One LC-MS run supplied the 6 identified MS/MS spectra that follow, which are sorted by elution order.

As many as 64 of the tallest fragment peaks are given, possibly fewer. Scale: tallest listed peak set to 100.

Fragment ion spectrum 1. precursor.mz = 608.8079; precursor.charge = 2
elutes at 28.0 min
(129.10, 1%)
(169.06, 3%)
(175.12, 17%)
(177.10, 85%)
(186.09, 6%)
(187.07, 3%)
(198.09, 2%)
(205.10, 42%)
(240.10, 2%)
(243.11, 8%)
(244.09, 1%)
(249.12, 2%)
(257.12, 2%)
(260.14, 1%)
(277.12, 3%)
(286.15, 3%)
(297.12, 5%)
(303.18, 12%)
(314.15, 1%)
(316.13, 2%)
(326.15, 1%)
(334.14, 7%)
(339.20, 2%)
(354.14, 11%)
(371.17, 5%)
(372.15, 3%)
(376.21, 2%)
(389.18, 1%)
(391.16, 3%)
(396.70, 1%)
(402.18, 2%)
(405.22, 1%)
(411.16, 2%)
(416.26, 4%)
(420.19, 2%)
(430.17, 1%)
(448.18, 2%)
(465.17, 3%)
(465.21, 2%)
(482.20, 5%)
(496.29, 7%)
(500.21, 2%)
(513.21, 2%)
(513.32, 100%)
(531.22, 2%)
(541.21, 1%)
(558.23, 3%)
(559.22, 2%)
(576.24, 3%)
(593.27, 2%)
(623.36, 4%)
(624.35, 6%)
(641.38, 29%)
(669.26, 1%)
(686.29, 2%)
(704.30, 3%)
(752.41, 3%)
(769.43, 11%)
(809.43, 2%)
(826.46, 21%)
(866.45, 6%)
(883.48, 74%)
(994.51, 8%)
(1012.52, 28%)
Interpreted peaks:
m/z 175.12: y1 +R
m/z 303.18: y2 +Q
m/z 416.26: y3 +L
m/z 513.32: y4 +P
m/z 641.38: y5 +Q
m/z 769.43: y6 +Q
m/z 826.46: y7 +G
m/z 883.48: y8 +G
m/z 1012.52: y9 +E
m/z 205.10: b2 +GF
m/z 334.14: b3 +E
m/z 391.16: b4 +G
m/z 448.18: b5 +G
m/z 576.24: b6 +Q
m/z 704.30: b7 +Q
m/z 286.15: y2-NH3
m/z 496.29: y4-NH3
m/z 624.35: y5-NH3
m/z 752.41: y6-NH3
m/z 809.43: y7-NH3
m/z 405.22: y7-NH3++
m/z 866.45: y8-NH3
m/z 994.51: y9-H2O
m/z 316.13: b3-H2O
m/z 430.17: b5-H2O
m/z 558.23: b6-H2O
m/z 559.22: b6-NH3
m/z 686.29: b7-H2O
m/z 177.10: a2
m/z 420.19: a5
m/z 169.06: int. EG-H2O
m/z 186.09: int. GQ
m/z 187.07: int. EG
m/z 243.11: int. GGQ
m/z 244.09: int. EGG
m/z 249.12: int. FE-CO
m/z 257.12: int. QQ
m/z 277.12: int. FE
m/z 314.15: int. GQQ
m/z 339.20: int. QPL
m/z 371.17: int. GGQQ
m/z 372.15: int. EGGQ
Peptide call: GFEGGQQPLQR (firm, 99%)
Elemental formula: C52H81N17O17
Explained intensity: 90%
Cleavages seen: 9 of 10
Order not fixed by the main ion series: G1-F2

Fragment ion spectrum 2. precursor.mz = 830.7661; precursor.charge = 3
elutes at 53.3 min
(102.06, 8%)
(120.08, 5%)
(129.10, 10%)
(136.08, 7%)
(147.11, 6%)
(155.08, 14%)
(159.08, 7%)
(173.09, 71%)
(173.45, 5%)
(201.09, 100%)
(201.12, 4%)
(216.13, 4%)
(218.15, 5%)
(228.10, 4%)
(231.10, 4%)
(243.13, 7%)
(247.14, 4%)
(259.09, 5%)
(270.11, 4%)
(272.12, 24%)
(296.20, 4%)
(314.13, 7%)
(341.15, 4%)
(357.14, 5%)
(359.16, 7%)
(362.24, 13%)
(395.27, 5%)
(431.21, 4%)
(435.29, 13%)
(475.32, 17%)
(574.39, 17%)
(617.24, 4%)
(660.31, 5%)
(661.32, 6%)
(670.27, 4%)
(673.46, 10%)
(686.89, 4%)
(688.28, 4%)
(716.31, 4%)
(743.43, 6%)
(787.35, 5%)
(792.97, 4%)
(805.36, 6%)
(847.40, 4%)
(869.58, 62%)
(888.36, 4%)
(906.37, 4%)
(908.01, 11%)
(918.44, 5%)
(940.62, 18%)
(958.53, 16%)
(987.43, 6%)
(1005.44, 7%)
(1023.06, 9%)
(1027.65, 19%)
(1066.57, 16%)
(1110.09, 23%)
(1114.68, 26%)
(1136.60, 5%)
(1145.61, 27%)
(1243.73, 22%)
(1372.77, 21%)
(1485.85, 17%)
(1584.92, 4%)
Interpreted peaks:
m/z 147.11: y1 +K
m/z 362.24: y3 +SK
m/z 475.32: y4 +I
m/z 574.39: y5 +V
m/z 673.46: y6 +V
m/z 869.58: y8 +PV
m/z 435.29: y8++
m/z 940.62: y9 +A
m/z 1027.65: y10 +S
m/z 1114.68: y11 +S
m/z 1243.73: y12 +E
m/z 1372.77: y13 +E
m/z 686.89: y13++
m/z 1485.85: y14 +L
m/z 743.43: y14++
m/z 1584.92: y15 +V
m/z 792.97: y15++
m/z 908.01: y17++ +TE
m/z 958.53: y18++ +T
m/z 1023.06: y19++ +E
m/z 1066.57: y20++ +S
m/z 1110.09: y21++ +S
m/z 1145.61: y22++ +A
m/z 201.09: b2 +AE
m/z 272.12: b3 +A
m/z 359.16: b4 +S
m/z 906.37: b9
m/z 1005.44: b10 +V
m/z 129.10: y1-H2O
m/z 1136.60: y22-H2O++
m/z 341.15: b4-H2O
m/z 888.36: b9-H2O
m/z 987.43: b10-H2O
m/z 173.09: a2
m/z 159.08: int. AS
m/z 201.12: int. IS
m/z 216.13: int. SK
m/z 231.10: int. ET
m/z 243.13: int. LE
m/z 259.09: int. EE
m/z 296.20: int. PVV
m/z 395.27: int. PVVV
m/z 431.21: int. TTEV
m/z 102.06: Imm-E
Peptide call: AEASSETTEVLEESSAPVVVISKK (firm, 99%)
Elemental formula: C106H180N26O42
Explained intensity: 86%
Cleavages seen: 19 of 23
Order not fixed by the main ion series: A1-E2, T8-E9, P17-V18, S22-K23

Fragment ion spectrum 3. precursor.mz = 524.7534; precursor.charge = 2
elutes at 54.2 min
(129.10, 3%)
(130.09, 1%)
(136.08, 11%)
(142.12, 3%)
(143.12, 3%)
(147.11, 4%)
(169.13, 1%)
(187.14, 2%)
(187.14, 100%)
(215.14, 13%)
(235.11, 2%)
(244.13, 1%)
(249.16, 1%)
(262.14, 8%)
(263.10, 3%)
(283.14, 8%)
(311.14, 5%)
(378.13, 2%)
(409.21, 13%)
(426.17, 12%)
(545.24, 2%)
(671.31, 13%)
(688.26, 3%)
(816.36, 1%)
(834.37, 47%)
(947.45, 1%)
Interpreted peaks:
m/z 147.11: y1 +K
m/z 262.14: y2 +D
m/z 409.21: y3 +F
m/z 671.31: y5 +FD
m/z 834.37: y6 +Y
m/z 947.45: y7 +I
m/z 215.14: b2 +TI
m/z 129.10: y1-H2O
m/z 130.09: y1-NH3
m/z 244.13: y2-H2O
m/z 816.36: y6-H2O
m/z 187.14: a2
m/z 235.11: int. FD-CO
m/z 263.10: int. FD
m/z 283.14: int. YF-CO
m/z 311.14: int. YF
m/z 378.13: int. DFD
m/z 426.17: int. YFD
m/z 136.08: Imm-Y
Peptide call: TIYFDFDK (firm, 99%)
Elemental formula: C51H69N9O15
Explained intensity: 94%
Cleavages seen: 6 of 7
Order not fixed by the main ion series: F4-D5

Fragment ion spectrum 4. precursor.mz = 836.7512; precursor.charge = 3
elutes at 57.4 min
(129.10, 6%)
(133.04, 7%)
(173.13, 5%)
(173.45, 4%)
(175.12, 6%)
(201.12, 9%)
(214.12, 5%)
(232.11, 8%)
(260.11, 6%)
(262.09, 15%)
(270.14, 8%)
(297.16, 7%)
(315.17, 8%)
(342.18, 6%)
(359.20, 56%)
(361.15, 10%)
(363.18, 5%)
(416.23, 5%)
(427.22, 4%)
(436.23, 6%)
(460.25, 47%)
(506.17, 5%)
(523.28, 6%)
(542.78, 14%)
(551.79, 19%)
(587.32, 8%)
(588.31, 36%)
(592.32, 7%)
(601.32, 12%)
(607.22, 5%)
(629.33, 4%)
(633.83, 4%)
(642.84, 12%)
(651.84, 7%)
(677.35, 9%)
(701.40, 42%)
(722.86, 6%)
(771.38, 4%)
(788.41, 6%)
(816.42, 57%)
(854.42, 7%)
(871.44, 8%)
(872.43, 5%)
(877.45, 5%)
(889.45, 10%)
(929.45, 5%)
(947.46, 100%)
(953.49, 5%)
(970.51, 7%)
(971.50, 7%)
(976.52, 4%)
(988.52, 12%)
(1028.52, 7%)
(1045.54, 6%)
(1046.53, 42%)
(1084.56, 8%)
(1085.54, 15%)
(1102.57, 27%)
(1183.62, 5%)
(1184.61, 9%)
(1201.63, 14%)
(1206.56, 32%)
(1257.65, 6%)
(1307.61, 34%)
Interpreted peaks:
m/z 175.12: y1 +R
m/z 359.20: y3 +PS
m/z 460.25: y4 +T
m/z 588.31: y5 +Q
m/z 701.40: y6 +L
m/z 816.42: y7 +D
m/z 947.46: y8 +M
m/z 1046.53: y9 +V
m/z 1206.56: y10 +C(+57.02)
m/z 1307.61: y11 +T
m/z 363.18: b3 +QPH
m/z 788.41: b7
m/z 889.45: b8 +T
m/z 988.52: b9 +V
m/z 1045.54: b10 +G
m/z 523.28: b10++
m/z 1102.57: b11 +G
m/z 551.79: b11++
m/z 1201.63: b12 +V
m/z 601.32: b12++
m/z 651.84: b13++ +T
m/z 342.18: y3-NH3
m/z 929.45: y8-H2O
m/z 771.38: b7-NH3
m/z 871.44: b8-H2O
m/z 872.43: b8-NH3
m/z 436.23: b8-H2O++
m/z 970.51: b9-H2O
m/z 971.50: b9-NH3
m/z 1028.52: b10-NH3
m/z 1084.56: b11-H2O
m/z 1085.54: b11-NH3
m/z 542.78: b11-H2O++
m/z 1183.62: b12-H2O
m/z 1184.61: b12-NH3
m/z 592.32: b12-H2O++
m/z 642.84: b13-H2O++
m/z 722.86: b14-H2O++
m/z 173.13: int. SL-CO
m/z 201.12: int. SL
m/z 214.12: int. VGG
m/z 232.11: int. C(+57.02)V-CO
m/z 260.11: int. C(+57.02)V
m/z 262.09: int. TC(+57.02)
m/z 315.17: int. TVGG
m/z 361.15: int. VTC(+57.02)
m/z 506.17: int. C(+57.02)VMD
m/z 133.04: Imm-C(cam)
Peptide call: QPHPQSLTVGGVTC(+57.02)VMDLQTPSR (firm, 99%)
Elemental formula: C105H174N32O35S2
Explained intensity: 90%
Cleavages seen: 16 of 22
Order not fixed by the main ion series: Q1-H3, P4-L7, P21-S22

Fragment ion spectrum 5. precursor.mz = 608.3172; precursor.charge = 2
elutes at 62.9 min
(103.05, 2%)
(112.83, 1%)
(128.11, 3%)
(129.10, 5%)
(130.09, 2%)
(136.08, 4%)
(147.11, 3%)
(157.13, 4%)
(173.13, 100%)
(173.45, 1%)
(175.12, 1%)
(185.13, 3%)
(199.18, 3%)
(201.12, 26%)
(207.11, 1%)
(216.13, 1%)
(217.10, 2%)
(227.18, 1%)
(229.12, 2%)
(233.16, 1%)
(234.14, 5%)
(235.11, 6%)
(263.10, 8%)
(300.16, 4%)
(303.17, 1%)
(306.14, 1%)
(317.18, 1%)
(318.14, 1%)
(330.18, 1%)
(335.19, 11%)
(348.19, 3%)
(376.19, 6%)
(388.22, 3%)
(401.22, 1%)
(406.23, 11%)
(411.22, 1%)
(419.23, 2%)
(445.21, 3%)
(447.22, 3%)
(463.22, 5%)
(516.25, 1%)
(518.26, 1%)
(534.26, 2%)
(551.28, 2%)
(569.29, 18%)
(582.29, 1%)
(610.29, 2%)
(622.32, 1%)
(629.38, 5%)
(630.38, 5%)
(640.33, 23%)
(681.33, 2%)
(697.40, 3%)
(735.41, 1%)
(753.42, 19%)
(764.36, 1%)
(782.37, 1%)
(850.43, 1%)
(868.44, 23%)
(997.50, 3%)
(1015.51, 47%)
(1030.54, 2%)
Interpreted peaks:
m/z 147.11: y1 +K
m/z 234.14: y2 +S
m/z 335.19: y3 +T
m/z 406.23: y4 +A
m/z 569.29: y5 +Y
m/z 640.33: y6 +A
m/z 753.42: y7 +L
m/z 868.44: y8 +D
m/z 1015.51: y9 +F
m/z 201.12: b2 +SI
m/z 348.19: b3 +F
m/z 463.22: b4 +D
m/z 129.10: y1-H2O
m/z 130.09: y1-NH3
m/z 216.13: y2-H2O
m/z 317.18: y3-H2O
m/z 388.22: y4-H2O
m/z 551.28: y5-H2O
m/z 622.32: y6-H2O
m/z 735.41: y7-H2O
m/z 850.43: y8-H2O
m/z 997.50: y9-H2O
m/z 330.18: b3-H2O
m/z 445.21: b4-H2O
m/z 173.13: a2
m/z 157.13: int. LA-CO
m/z 185.13: int. LA
m/z 207.11: int. AY-CO
m/z 229.12: int. DL
m/z 235.11: int. AY
m/z 263.10: int. FD
m/z 300.16: int. DLA
m/z 306.14: int. AYA
m/z 376.19: int. IFD
m/z 419.23: int. LAYA
m/z 447.22: int. FDLA
m/z 136.08: Imm-Y
Peptide call: SIFDLAYATSK (firm, 99%)
Elemental formula: C56H86N12O18
Explained intensity: 89%
Cleavages seen: 9 of 10
Order not fixed by the main ion series: S1-I2

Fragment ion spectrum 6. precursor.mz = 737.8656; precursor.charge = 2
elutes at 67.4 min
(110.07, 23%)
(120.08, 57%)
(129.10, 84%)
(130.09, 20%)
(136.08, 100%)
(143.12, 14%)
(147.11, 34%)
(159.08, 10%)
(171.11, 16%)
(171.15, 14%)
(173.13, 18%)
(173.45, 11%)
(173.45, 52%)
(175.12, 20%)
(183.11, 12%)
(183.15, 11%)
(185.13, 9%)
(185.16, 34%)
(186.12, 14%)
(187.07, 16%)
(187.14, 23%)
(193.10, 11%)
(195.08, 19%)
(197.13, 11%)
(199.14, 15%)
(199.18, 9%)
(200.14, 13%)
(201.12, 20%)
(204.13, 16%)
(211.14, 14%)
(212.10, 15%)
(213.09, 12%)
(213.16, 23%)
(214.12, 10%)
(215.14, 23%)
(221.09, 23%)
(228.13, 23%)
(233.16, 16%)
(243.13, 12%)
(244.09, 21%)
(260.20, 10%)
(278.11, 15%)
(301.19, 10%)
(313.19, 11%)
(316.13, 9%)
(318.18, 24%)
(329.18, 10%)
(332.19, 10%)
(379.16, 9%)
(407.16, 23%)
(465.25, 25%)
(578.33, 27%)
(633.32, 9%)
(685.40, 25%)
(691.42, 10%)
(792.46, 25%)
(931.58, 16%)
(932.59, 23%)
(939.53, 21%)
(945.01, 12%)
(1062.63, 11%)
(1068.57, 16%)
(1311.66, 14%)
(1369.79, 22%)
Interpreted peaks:
m/z 147.11: y1 +K
m/z 204.13: y2 +G
m/z 318.18: y3 +N
m/z 465.25: y4 +F
m/z 578.33: y5 +L
m/z 691.42: y6 +I
m/z 792.46: y7 +T
m/z 939.53: y8 +F
m/z 1068.57: y9 +E
m/z 1311.66: y12 +GGE
m/z 221.09: b2 +YG
m/z 278.11: b3 +G
m/z 407.16: b4 +E
m/z 129.10: y1-H2O
m/z 130.09: y1-NH3
m/z 186.12: y2-H2O
m/z 193.10: a2
m/z 379.16: a4
m/z 244.09: int. GGE
m/z 120.08: Imm-F
m/z 136.08: Imm-Y
Peptide call: YGGEEFTILFNGK (firm, 99%)
Elemental formula: C69H99N15O21
Explained intensity: 46%
Cleavages seen: 12 of 12
Order not fixed by the main ion series: none

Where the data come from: Species in the dataset: Sulfurospirillum multivorans and Sulfurospirillum cavolei NBRC 109482. Sample details: material: cells; extract: crude extract, short SDS gel cleanup. Protein cleavage by trypsin. Spectra were recorded on Orbitrap Fusion using HCD fragmentation.